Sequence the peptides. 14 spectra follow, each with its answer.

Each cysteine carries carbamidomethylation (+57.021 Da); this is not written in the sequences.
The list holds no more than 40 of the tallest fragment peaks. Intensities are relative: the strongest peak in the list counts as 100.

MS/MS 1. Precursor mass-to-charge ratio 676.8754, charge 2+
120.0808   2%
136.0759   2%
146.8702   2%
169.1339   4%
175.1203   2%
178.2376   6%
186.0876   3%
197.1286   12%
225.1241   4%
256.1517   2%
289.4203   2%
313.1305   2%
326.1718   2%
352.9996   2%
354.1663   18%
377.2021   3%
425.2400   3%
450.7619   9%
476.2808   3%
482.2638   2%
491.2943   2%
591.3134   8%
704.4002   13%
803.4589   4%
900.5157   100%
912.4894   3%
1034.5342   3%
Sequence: [Gln->pyro-Glu]-QLEVPVLDLTSR (99%)
Elemental formula: C60H101N15O20
Share of listed intensity explained: 83%
Backbone bonds with an ion: 8 of 11
Assigned peaks:
120.0808   2% <n/a>
136.0759   2% <n/a>
146.8702   2% <n/a>
169.1339   4% <n/a>
175.1203   2% <y1>
178.2376   6% <n/a>
186.0876   3% <n/a>
197.1286   12% <a2>
225.1241   4% <b2>
256.1517   2% <n/a>
289.4203   2% <n/a>
313.1305   2% <n/a>
326.1718   2% <a3>
352.9996   2% <n/a>
354.1663   18% <b3>
377.2021   3% <n/a>
425.2400   3% <internal EVPV>
450.7619   9% <y8++>
476.2808   3% <y4>
482.2638   2% <n/a>
491.2943   2% <y9-H2O++>
591.3134   8% <y5>
704.4002   13% <y6>
803.4589   4% <y7>
900.5157   100% <y8>
912.4894   3% <n/a>
1034.5342   3% <n/a>

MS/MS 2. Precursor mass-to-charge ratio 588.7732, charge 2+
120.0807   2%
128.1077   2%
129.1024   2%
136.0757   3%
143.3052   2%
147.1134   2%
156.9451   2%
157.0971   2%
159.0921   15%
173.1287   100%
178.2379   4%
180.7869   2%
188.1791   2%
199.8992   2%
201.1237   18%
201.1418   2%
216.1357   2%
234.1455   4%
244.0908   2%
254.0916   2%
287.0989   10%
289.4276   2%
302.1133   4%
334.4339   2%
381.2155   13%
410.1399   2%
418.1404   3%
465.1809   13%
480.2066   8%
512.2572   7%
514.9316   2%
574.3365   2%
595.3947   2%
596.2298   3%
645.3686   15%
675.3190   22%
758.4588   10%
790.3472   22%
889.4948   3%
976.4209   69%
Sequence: TVWDYMFSK (99%)
Elemental formula: C56H77N11O15S
Share of listed intensity explained: 80%
Backbone bonds with an ion: 7 of 8
Assigned peaks:
120.0807   2% <F immonium>
128.1077   2% <n/a>
129.1024   2% <y1-H2O>
136.0757   3% <Y immonium>
143.3052   2% <n/a>
147.1134   2% <y1>
156.9451   2% <n/a>
157.0971   2% <n/a>
159.0921   15% <W immonium>
173.1287   100% <a2>
178.2379   4% <n/a>
180.7869   2% <n/a>
188.1791   2% <n/a>
199.8992   2% <n/a>
201.1237   18% <b2>
201.1418   2% <n/a>
216.1357   2% <y2-H2O>
234.1455   4% <y2>
244.0908   2% <n/a>
254.0916   2% <n/a>
287.0989   10% <n/a>
289.4276   2% <n/a>
302.1133   4% <internal WD>
334.4339   2% <n/a>
381.2155   13% <y3>
410.1399   2% <internal DYM>
418.1404   3% <n/a>
465.1809   13% <internal WDY>
480.2066   8% <y7-NH3++>
512.2572   7% <y4>
514.9316   2% <n/a>
574.3365   2% <n/a>
595.3947   2% <n/a>
596.2298   3% <n/a>
645.3686   15% <n/a>
675.3190   22% <y5>
758.4588   10% <n/a>
790.3472   22% <y6>
889.4948   3% <n/a>
976.4209   69% <y7>

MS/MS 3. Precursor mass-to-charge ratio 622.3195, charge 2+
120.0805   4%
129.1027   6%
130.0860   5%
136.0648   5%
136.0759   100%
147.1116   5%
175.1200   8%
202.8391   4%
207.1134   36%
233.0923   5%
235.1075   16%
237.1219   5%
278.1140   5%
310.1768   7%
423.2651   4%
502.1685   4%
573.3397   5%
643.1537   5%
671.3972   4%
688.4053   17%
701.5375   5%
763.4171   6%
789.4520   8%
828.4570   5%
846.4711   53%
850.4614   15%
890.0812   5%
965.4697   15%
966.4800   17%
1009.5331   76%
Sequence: AYYGTSLEAIR (99%)
Elemental formula: C56H86N14O18
Share of listed intensity explained: 70%
Backbone bonds with an ion: 5 of 10
Assigned peaks:
120.0805   4% <n/a>
129.1027   6% <n/a>
130.0860   5% <n/a>
136.0648   5% <n/a>
136.0759   100% <Y immonium>
147.1116   5% <n/a>
175.1200   8% <y1>
202.8391   4% <n/a>
207.1134   36% <a2>
233.0923   5% <n/a>
235.1075   16% <b2>
237.1219   5% <n/a>
278.1140   5% <n/a>
310.1768   7% <n/a>
423.2651   4% <n/a>
502.1685   4% <n/a>
573.3397   5% <n/a>
643.1537   5% <n/a>
671.3972   4% <n/a>
688.4053   17% <y6>
701.5375   5% <n/a>
763.4171   6% <n/a>
789.4520   8% <y7>
828.4570   5% <y8-H2O>
846.4711   53% <y8>
850.4614   15% <n/a>
890.0812   5% <n/a>
965.4697   15% <n/a>
966.4800   17% <n/a>
1009.5331   76% <y9>

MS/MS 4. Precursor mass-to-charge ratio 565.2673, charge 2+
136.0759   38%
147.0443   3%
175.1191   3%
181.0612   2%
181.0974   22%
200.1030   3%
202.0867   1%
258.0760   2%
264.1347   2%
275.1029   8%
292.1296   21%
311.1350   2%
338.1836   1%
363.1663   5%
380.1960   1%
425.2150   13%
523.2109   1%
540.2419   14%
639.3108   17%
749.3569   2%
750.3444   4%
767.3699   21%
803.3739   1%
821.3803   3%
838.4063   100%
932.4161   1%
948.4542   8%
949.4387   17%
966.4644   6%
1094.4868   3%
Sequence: YQAQVDSYR (99%)
Elemental formula: C49H72N14O17
Share of listed intensity explained: 88%
Backbone bonds with an ion: 8 of 8
Assigned peaks:
136.0759   38% <Y immonium>
147.0443   3% <n/a>
175.1191   3% <y1>
181.0612   2% <n/a>
181.0974   22% <n/a>
200.1030   3% <internal QA>
202.0867   1% <n/a>
258.0760   2% <n/a>
264.1347   2% <a2>
275.1029   8% <b2-NH3>
292.1296   21% <b2>
311.1350   2% <n/a>
338.1836   1% <y2>
363.1663   5% <b3>
380.1960   1% <n/a>
425.2150   13% <y3>
523.2109   1% <y4-NH3>
540.2419   14% <y4>
639.3108   17% <y5>
749.3569   2% <y6-H2O>
750.3444   4% <y6-NH3>
767.3699   21% <y6>
803.3739   1% <n/a>
821.3803   3% <y7-NH3>
838.4063   100% <y7>
932.4161   1% <n/a>
948.4542   8% <y8-H2O>
949.4387   17% <y8-NH3>
966.4644   6% <y8>
1094.4868   3% <n/a>

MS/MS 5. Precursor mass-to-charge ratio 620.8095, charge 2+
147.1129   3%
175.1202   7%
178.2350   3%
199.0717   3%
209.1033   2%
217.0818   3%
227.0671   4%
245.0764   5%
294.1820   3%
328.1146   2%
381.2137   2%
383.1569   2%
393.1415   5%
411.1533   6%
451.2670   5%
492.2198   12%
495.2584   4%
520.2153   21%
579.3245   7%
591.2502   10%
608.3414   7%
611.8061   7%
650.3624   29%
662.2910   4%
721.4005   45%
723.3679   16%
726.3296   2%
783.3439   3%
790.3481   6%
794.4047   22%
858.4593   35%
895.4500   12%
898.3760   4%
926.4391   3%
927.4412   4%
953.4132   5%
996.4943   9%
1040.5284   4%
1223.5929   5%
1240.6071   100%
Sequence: [Gln->pyro-Glu]-QAAEHAAQYLR (99%)
Elemental formula: C54H81N17O17
Share of listed intensity explained: 70%
Backbone bonds with an ion: 7 of 10
Assigned peaks:
147.1129   3% <n/a>
175.1202   7% <y1>
178.2350   3% <n/a>
199.0717   3% <n/a>
209.1033   2% <internal HA>
217.0818   3% <n/a>
227.0671   4% <n/a>
245.0764   5% <n/a>
294.1820   3% <n/a>
328.1146   2% <n/a>
381.2137   2% <n/a>
383.1569   2% <b4>
393.1415   5% <n/a>
411.1533   6% <n/a>
451.2670   5% <y3>
492.2198   12% <a5>
495.2584   4% <n/a>
520.2153   21% <b5>
579.3245   7% <y4>
591.2502   10% <b6>
608.3414   7% <n/a>
611.8061   7% <parent-H2O++>
650.3624   29% <y5>
662.2910   4% <b7>
721.4005   45% <y6>
723.3679   16% <n/a>
726.3296   2% <n/a>
783.3439   3% <n/a>
790.3481   6% <b8>
794.4047   22% <n/a>
858.4593   35% <y7>
895.4500   12% <n/a>
898.3760   4% <n/a>
926.4391   3% <n/a>
927.4412   4% <n/a>
953.4132   5% <b9>
996.4943   9% <n/a>
1040.5284   4% <y9-H2O>
1223.5929   5% <n/a>
1240.6071   100% <parent>

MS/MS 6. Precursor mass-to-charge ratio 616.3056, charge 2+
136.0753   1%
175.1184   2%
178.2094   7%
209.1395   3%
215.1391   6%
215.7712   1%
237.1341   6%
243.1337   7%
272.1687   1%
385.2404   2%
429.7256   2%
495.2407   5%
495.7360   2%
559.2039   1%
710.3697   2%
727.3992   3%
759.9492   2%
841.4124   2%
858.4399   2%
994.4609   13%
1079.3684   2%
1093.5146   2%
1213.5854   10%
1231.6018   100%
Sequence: EIMMGGGAGRPR (90%)
Elemental formula: C49H86N18O15S2
Share of listed intensity explained: 72%
Backbone bonds with an ion: 5 of 11
Assigned peaks:
136.0753   1% <n/a>
175.1184   2% <y1>
178.2094   7% <n/a>
209.1395   3% <n/a>
215.1391   6% <a2>
215.7712   1% <n/a>
237.1341   6% <n/a>
243.1337   7% <b2>
272.1687   1% <y2>
385.2404   2% <n/a>
429.7256   2% <y9++>
495.2407   5% <y10++>
495.7360   2% <n/a>
559.2039   1% <n/a>
710.3697   2% <y8-NH3>
727.3992   3% <y8>
759.9492   2% <n/a>
841.4124   2% <y9-NH3>
858.4399   2% <y9>
994.4609   13% <n/a>
1079.3684   2% <n/a>
1093.5146   2% <n/a>
1213.5854   10% <n/a>
1231.6018   100% <parent>

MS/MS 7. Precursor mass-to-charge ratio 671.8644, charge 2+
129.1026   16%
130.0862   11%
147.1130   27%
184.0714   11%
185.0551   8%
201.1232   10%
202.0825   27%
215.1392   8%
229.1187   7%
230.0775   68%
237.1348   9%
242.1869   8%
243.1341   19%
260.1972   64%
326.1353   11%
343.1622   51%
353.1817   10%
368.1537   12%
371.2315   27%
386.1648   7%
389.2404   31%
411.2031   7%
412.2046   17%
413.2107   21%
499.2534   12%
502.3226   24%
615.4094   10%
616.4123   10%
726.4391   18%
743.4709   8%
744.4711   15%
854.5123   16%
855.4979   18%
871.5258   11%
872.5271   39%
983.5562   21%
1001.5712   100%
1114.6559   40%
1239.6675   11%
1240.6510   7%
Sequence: NDLEQQLIELK (99%)
Elemental formula: C58H99N15O21
Share of listed intensity explained: 56%
Backbone bonds with an ion: 9 of 10
Assigned peaks:
129.1026   16% <y1-H2O>
130.0862   11% <y1-NH3>
147.1130   27% <y1>
184.0714   11% <n/a>
185.0551   8% <n/a>
201.1232   10% <internal DL-CO>
202.0825   27% <a2>
215.1392   8% <internal LE-CO>
229.1187   7% <internal DL>
230.0775   68% <b2>
237.1348   9% <n/a>
242.1869   8% <y2-H2O>
243.1341   19% <internal LE>
260.1972   64% <y2>
326.1353   11% <b3-NH3>
343.1622   51% <b3>
353.1817   10% <n/a>
368.1537   12% <n/a>
371.2315   27% <y3-H2O>
386.1648   7% <internal EQQ>
389.2404   31% <y3>
411.2031   7% <n/a>
412.2046   17% <n/a>
413.2107   21% <n/a>
499.2534   12% <internal LEQQ>
502.3226   24% <y4>
615.4094   10% <y5>
616.4123   10% <n/a>
726.4391   18% <y6-NH3>
743.4709   8% <y6>
744.4711   15% <n/a>
854.5123   16% <n/a>
855.4979   18% <n/a>
871.5258   11% <y7>
872.5271   39% <n/a>
983.5562   21% <n/a>
1001.5712   100% <n/a>
1114.6559   40% <n/a>
1239.6675   11% <n/a>
1240.6510   7% <n/a>

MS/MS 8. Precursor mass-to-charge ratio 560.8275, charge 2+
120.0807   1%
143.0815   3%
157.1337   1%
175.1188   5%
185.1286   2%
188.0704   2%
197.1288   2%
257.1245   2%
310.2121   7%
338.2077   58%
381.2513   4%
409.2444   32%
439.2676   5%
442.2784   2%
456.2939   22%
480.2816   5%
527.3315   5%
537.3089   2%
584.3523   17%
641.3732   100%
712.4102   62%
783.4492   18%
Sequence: [Gln->pyro-Glu]-QLLAAGGAPALR (99%)
Elemental formula: C50H85N15O14
Share of listed intensity explained: 98%
Backbone bonds with an ion: 7 of 11
Assigned peaks:
120.0807   1% <n/a>
143.0815   3% <internal AA>
157.1337   1% <internal LA-CO>
175.1188   5% <y1>
185.1286   2% <internal LA>
188.0704   2% <n/a>
197.1288   2% <a2>
257.1245   2% <internal AAGG>
310.2121   7% <a3>
338.2077   58% <b3>
381.2513   4% <a4>
409.2444   32% <b4>
439.2676   5% <y4-NH3>
442.2784   2% <n/a>
456.2939   22% <y4>
480.2816   5% <b5>
527.3315   5% <y5>
537.3089   2% <b6>
584.3523   17% <y6>
641.3732   100% <y7>
712.4102   62% <y8>
783.4492   18% <y9>

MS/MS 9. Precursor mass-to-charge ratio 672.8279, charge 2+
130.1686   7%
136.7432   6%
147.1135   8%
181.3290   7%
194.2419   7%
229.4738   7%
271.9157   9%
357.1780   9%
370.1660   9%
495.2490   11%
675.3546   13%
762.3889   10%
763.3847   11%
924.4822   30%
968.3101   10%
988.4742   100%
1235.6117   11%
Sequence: LDQPESPANVM[Oxidation]K (90%)
Elemental formula: C56H93N15O21S
Share of listed intensity explained: 64%
Backbone bonds with an ion: 4 of 11
Assigned peaks:
130.1686   7% <n/a>
136.7432   6% <n/a>
147.1135   8% <y1>
181.3290   7% <n/a>
194.2419   7% <n/a>
229.4738   7% <n/a>
271.9157   9% <n/a>
357.1780   9% <b3>
370.1660   9% <n/a>
495.2490   11% <n/a>
675.3546   13% <y6>
762.3889   10% <y7>
763.3847   11% <n/a>
924.4822   30% <y9-CH4SO>
968.3101   10% <n/a>
988.4742   100% <y9>
1235.6117   11% <n/a>

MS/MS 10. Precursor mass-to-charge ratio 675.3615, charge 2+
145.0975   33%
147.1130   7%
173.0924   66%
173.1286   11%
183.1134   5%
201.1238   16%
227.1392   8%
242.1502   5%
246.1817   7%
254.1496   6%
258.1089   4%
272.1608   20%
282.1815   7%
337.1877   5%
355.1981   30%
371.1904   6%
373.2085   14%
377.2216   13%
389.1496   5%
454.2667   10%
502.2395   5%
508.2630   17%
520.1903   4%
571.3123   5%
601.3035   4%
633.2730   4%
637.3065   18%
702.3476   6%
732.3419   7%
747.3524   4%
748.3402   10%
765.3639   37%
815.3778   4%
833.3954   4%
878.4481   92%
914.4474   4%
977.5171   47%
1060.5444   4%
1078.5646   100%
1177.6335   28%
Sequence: TAVTVLQEMMVK (99%)
Elemental formula: C58H104N14O18S2
Share of listed intensity explained: 91%
Backbone bonds with an ion: 10 of 11
Assigned peaks:
145.0975   33% <a2>
147.1130   7% <y1>
173.0924   66% <b2>
173.1286   11% <internal VT-CO>
183.1134   5% <internal VT-H2O>
201.1238   16% <internal VT>
227.1392   8% <n/a>
242.1502   5% <internal LQ>
246.1817   7% <y2>
254.1496   6% <b3-H2O>
258.1089   4% <internal QE>
272.1608   20% <b3>
282.1815   7% <n/a>
337.1877   5% <n/a>
355.1981   30% <b4-H2O>
371.1904   6% <internal LQE>
373.2085   14% <b4>
377.2216   13% <y3>
389.1496   5% <internal QEM>
454.2667   10% <b5-H2O>
502.2395   5% <n/a>
508.2630   17% <y4>
520.1903   4% <internal QEMM>
571.3123   5% <n/a>
601.3035   4% <n/a>
633.2730   4% <n/a>
637.3065   18% <y5>
702.3476   6% <n/a>
732.3419   7% <n/a>
747.3524   4% <y6-H2O>
748.3402   10% <y6-NH3>
765.3639   37% <y6>
815.3778   4% <n/a>
833.3954   4% <n/a>
878.4481   92% <y7>
914.4474   4% <n/a>
977.5171   47% <y8>
1060.5444   4% <y9-H2O>
1078.5646   100% <y9>
1177.6335   28% <y10>

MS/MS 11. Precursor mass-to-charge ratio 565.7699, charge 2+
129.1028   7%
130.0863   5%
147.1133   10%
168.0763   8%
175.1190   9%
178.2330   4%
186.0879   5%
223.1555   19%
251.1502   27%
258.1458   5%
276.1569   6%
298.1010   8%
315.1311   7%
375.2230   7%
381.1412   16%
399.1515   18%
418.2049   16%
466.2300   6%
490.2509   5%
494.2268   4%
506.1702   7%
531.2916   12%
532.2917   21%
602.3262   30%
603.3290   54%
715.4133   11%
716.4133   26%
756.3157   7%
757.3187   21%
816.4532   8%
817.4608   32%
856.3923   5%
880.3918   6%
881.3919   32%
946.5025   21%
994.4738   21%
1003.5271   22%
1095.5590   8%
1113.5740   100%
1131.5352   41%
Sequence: HLMCVDVEK (90%)
Elemental formula: C47H79N13O15S2
Share of listed intensity explained: 15%
Backbone bonds with an ion: 5 of 8
Assigned peaks:
129.1028   7% <y1-H2O>
130.0863   5% <y1-NH3>
147.1133   10% <y1>
168.0763   8% <n/a>
175.1190   9% <n/a>
178.2330   4% <n/a>
186.0879   5% <n/a>
223.1555   19% <a2>
251.1502   27% <b2>
258.1458   5% <y2-H2O>
276.1569   6% <y2>
298.1010   8% <n/a>
315.1311   7% <n/a>
375.2230   7% <y3>
381.1412   16% <n/a>
399.1515   18% <n/a>
418.2049   16% <n/a>
466.2300   6% <n/a>
490.2509   5% <y4>
494.2268   4% <n/a>
506.1702   7% <n/a>
531.2916   12% <n/a>
532.2917   21% <n/a>
602.3262   30% <n/a>
603.3290   54% <n/a>
715.4133   11% <n/a>
716.4133   26% <n/a>
756.3157   7% <b6>
757.3187   21% <n/a>
816.4532   8% <n/a>
817.4608   32% <n/a>
856.3923   5% <n/a>
880.3918   6% <y7>
881.3919   32% <n/a>
946.5025   21% <n/a>
994.4738   21% <n/a>
1003.5271   22% <n/a>
1095.5590   8% <n/a>
1113.5740   100% <n/a>
1131.5352   41% <n/a>

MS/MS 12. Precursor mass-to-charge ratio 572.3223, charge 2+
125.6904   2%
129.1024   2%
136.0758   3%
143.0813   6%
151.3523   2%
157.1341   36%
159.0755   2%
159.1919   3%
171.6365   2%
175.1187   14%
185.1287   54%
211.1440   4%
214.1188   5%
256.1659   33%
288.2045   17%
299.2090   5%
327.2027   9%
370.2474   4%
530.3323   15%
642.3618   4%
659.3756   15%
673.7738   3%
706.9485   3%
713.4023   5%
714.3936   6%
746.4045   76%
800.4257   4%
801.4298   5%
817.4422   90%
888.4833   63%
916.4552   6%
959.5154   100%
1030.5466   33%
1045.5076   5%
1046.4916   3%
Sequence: LAAAASELELR (99%)
Elemental formula: C49H86N14O17
Share of listed intensity explained: 90%
Backbone bonds with an ion: 9 of 10
Assigned peaks:
125.6904   2% <n/a>
129.1024   2% <n/a>
136.0758   3% <n/a>
143.0813   6% <internal AA>
151.3523   2% <n/a>
157.1341   36% <a2>
159.0755   2% <internal AS>
159.1919   3% <n/a>
171.6365   2% <n/a>
175.1187   14% <y1>
185.1287   54% <b2>
211.1440   4% <n/a>
214.1188   5% <internal AAA>
256.1659   33% <b3>
288.2045   17% <y2>
299.2090   5% <a4>
327.2027   9% <b4>
370.2474   4% <n/a>
530.3323   15% <y4>
642.3618   4% <n/a>
659.3756   15% <y5>
673.7738   3% <n/a>
706.9485   3% <n/a>
713.4023   5% <n/a>
714.3936   6% <n/a>
746.4045   76% <y6>
800.4257   4% <y7-NH3>
801.4298   5% <n/a>
817.4422   90% <y7>
888.4833   63% <y8>
916.4552   6% <n/a>
959.5154   100% <y9>
1030.5466   33% <y10>
1045.5076   5% <n/a>
1046.4916   3% <n/a>

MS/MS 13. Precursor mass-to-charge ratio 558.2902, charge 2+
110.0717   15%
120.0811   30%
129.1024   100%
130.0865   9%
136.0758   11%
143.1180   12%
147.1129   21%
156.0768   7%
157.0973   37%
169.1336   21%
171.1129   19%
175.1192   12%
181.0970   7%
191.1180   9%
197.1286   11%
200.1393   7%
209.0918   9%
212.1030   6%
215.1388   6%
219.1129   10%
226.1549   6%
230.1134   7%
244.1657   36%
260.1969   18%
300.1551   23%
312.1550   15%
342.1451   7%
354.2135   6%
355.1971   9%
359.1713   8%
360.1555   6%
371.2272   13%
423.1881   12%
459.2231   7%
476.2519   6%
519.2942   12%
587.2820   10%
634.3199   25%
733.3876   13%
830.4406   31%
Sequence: GVEPVDFQPK (99%)
Elemental formula: C51H78N12O16
Share of listed intensity explained: 63%
Backbone bonds with an ion: 7 of 9
Assigned peaks:
110.0717   15% <n/a>
120.0811   30% <F immonium>
129.1024   100% <a2>
130.0865   9% <y1-NH3>
136.0758   11% <n/a>
143.1180   12% <n/a>
147.1129   21% <y1>
156.0768   7% <n/a>
157.0973   37% <b2>
169.1336   21% <internal PV-CO>
171.1129   19% <n/a>
175.1192   12% <n/a>
181.0970   7% <n/a>
191.1180   9% <n/a>
197.1286   11% <internal PV>
200.1393   7% <n/a>
209.0918   9% <n/a>
212.1030   6% <n/a>
215.1388   6% <n/a>
219.1129   10% <n/a>
226.1549   6% <y2-H2O>
230.1134   7% <n/a>
244.1657   36% <y2>
260.1969   18% <n/a>
300.1551   23% <n/a>
312.1550   15% <internal PVD>
342.1451   7% <n/a>
354.2135   6% <y3-H2O>
355.1971   9% <y3-NH3>
359.1713   8% <n/a>
360.1555   6% <n/a>
371.2272   13% <n/a>
423.1881   12% <n/a>
459.2231   7% <internal PVDF>
476.2519   6% <n/a>
519.2942   12% <y4>
587.2820   10% <internal PVDFQ>
634.3199   25% <y5>
733.3876   13% <y6>
830.4406   31% <y7>

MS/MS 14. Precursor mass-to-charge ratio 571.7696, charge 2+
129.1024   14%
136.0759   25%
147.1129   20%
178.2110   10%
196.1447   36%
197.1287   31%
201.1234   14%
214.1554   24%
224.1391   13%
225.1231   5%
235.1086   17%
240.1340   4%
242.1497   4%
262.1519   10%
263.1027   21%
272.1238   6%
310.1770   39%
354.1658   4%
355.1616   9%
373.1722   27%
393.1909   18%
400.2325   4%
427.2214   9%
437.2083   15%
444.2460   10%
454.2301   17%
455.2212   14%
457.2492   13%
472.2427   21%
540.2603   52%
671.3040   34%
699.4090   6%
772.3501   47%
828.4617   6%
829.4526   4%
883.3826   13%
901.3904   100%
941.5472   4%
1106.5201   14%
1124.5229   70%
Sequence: QIETMFMSR (99%)
Elemental formula: C48H79N13O15S2
Share of listed intensity explained: 48%
Backbone bonds with an ion: 6 of 8
Assigned peaks:
129.1024   14% <n/a>
136.0759   25% <n/a>
147.1129   20% <n/a>
178.2110   10% <n/a>
196.1447   36% <n/a>
197.1287   31% <n/a>
201.1234   14% <n/a>
214.1554   24% <a2>
224.1391   13% <b2-H2O>
225.1231   5% <b2-NH3>
235.1086   17% <n/a>
240.1340   4% <n/a>
242.1497   4% <b2>
262.1519   10% <y2>
263.1027   21% <n/a>
272.1238   6% <n/a>
310.1770   39% <n/a>
354.1658   4% <b3-NH3>
355.1616   9% <n/a>
373.1722   27% <n/a>
393.1909   18% <y3>
400.2325   4% <n/a>
427.2214   9% <n/a>
437.2083   15% <n/a>
444.2460   10% <a4>
454.2301   17% <b4-H2O>
455.2212   14% <b4-NH3>
457.2492   13% <n/a>
472.2427   21% <b4>
540.2603   52% <y4>
671.3040   34% <y5>
699.4090   6% <n/a>
772.3501   47% <y6>
828.4617   6% <n/a>
829.4526   4% <n/a>
883.3826   13% <y7-H2O>
901.3904   100% <y7>
941.5472   4% <n/a>
1106.5201   14% <n/a>
1124.5229   70% <n/a>

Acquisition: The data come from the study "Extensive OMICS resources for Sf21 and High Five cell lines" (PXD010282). The study's record names Spodoptera frugiperda and Trichoplusia ni. enzyme=trypsin. Fragments with a clear isotope pattern were recalculated as singly charged ions.